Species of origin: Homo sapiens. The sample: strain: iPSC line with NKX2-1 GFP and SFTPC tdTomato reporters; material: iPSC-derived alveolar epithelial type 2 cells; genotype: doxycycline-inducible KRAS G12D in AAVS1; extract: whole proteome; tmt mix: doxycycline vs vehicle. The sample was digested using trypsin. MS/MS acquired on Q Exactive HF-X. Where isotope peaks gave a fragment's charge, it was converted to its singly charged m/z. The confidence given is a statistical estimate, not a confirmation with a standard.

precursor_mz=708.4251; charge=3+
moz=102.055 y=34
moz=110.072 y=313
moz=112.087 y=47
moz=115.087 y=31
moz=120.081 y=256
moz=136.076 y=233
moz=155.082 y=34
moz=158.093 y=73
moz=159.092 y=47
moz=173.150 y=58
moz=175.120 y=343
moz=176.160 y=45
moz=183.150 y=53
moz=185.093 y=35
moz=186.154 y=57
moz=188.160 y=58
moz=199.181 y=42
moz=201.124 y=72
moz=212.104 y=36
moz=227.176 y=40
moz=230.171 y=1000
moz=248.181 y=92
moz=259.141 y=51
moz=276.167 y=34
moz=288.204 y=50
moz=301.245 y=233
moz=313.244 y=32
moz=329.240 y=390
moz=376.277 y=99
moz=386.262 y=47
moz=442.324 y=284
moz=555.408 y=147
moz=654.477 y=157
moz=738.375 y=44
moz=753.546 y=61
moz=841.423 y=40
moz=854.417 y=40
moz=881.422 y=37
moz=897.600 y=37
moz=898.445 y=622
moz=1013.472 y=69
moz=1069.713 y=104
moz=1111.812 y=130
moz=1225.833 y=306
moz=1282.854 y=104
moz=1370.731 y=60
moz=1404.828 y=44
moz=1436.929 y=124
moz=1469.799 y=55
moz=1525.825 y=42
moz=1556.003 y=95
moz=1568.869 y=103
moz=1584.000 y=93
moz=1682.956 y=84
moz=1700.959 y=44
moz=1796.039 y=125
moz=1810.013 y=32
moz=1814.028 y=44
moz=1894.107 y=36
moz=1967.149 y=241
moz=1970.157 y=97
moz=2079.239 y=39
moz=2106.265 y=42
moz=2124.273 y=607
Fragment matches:
175.12 → y1 +R
276.17 → y2 +T
841.42 → y7
898.45 → y8 +G
1013.47 → y9 +D
1370.73 → y10 +K(+229.16)
1469.80 → y11 +V
1568.87 → y12 +V
329.24 → b1 +(+229.16)-V
442.32 → b2 +I
555.41 → b3 +I
654.48 → b4 +V
753.55 → b5 +V
1225.83 → b7 +K(+229.16)D
1282.85 → b8 +G
1436.93 → b10 +PG
1584.00 → b11 +F
158.09 → y1-NH3
259.14 → y2-NH3
881.42 → y8-NH3
301.25 → a1
1556.00 → a11
155.08 → GP internal
199.18 → II-CO internal
212.10 → GPG internal
227.18 → II internal
112.09 → imm R-NH3
120.08 → imm F
136.08 → imm Y
230.17 → tag ion
Plausible peptides:
* (+229.16)-VIIVVK(+229.16)DGPGFYTTR (prob. 99%)
Molecular formula: C94[13C]8H165N21[15N]2O25
Calculated monoisotopic mass: 2122.2556 Da
Error: -1.0 ppm
Bonds covered: 12 of 14
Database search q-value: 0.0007
Protein: Trifunctional enzyme subunit alpha, mitochondrial (HADHA, P40939)
Residues: 535-549
Observed mass: 2122.253 Da
Residues whose order the peaks leave open: P9-G10, Y12-T13